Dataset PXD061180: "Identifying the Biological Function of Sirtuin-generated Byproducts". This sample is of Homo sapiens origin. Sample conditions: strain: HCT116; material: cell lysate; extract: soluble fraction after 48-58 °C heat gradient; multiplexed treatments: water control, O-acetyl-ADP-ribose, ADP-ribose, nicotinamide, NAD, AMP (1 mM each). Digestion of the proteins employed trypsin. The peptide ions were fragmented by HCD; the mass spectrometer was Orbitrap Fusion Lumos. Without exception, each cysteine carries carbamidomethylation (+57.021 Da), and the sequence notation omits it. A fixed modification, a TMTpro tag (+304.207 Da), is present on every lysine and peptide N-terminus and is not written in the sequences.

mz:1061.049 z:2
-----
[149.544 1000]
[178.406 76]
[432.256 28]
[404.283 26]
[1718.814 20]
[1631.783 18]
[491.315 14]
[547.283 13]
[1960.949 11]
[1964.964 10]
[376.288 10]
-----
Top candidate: VSPGGQWLVSGSDDGSLR
Confidence: tentative
Competing matches: none
Neutral mass: 2120.083 Da
Annotation: 432.256 y4 | 404.283 b1 | 491.315 b2 | 547.283 y5 | 376.288 a1